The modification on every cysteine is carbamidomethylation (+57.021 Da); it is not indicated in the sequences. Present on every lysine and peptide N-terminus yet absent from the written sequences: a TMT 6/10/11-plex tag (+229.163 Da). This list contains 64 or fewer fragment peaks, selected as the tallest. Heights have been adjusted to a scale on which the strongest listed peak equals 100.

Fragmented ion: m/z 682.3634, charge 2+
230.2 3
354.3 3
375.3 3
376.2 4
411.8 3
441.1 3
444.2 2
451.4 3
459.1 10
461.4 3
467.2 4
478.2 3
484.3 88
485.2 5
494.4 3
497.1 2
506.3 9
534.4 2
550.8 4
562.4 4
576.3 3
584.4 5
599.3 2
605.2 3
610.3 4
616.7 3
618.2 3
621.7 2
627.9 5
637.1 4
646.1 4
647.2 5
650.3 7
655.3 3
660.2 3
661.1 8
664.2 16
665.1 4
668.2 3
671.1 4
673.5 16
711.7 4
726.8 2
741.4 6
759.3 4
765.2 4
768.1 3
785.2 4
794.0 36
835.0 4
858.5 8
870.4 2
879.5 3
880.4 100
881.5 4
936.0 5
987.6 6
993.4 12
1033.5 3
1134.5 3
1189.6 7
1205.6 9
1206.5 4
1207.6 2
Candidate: FEVCDLPVR (0.99)
Modified residues: only the fixed ones | Precursor error: -3.4 ppm | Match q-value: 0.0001 | Source protein: Coatomer subunit beta' (Copb2, O35142) | Residues: 53-61 | Taxon: Rattus norvegicus | Neutral mass: 1362.712 Da | Specificity: one end was not made by the enzyme | Residues whose order the peaks leave open: P7-V8
Assigned peaks:
230.2 3 "?"
354.3 3 "?"
375.3 3 "?"
376.2 4 "?"
411.8 3 "?"
441.1 3 "?"
444.2 2 "?"
451.4 3 "?"
459.1 10 "?"
461.4 3 "?"
467.2 4 "y4-17"
478.2 3 "a2"
484.3 88 "y4"
485.2 5 "y4+i"
494.4 3 "?"
497.1 2 "?"
506.3 9 "b2"
534.4 2 "?"
550.8 4 "?"
562.4 4 "?"
576.3 3 "?"
584.4 5 "?"
599.3 2 "y5"
605.2 3 "b3"
610.3 4 "?"
616.7 3 "?"
618.2 3 "?"
621.7 2 "?"
627.9 5 "?"
637.1 4 "?"
646.1 4 "?"
647.2 5 "?"
650.3 7 "?"
655.3 3 "?"
660.2 3 "?"
661.1 8 "?"
664.2 16 "?"
665.1 4 "?"
668.2 3 "?"
671.1 4 "?"
673.5 16 "parent-18^2"
711.7 4 "?"
726.8 2 "?"
741.4 6 "y6-18"
759.3 4 "y6"
765.2 4 "b4"
768.1 3 "?"
785.2 4 "?"
794.0 36 "?"
835.0 4 "?"
858.5 8 "y7"
870.4 2 "?"
879.5 3 "?"
880.4 100 "b5"
881.5 4 "b5+i"
936.0 5 "?"
987.6 6 "y8"
993.4 12 "b6"
1033.5 3 "?"
1134.5 3 "?"
1189.6 7 "b8"
1205.6 9 "?"
1206.5 4 "?"
1207.6 2 "?"

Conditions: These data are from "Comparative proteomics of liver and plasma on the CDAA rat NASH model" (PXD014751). Origin (species): Rattus norvegicus. Conditions of this sample: strain: Han Wistar (RjHan:WI); time: 12 weeks on diet; diet: CDAA and CSAA animals mixed in one TMT plex. Enzyme used for proteolysis: trypsin. The fragmentation method was CID, and the measurements were made on Orbitrap Fusion Lumos. Fragments were measured at unit resolution, so match them within 0.5 m/z.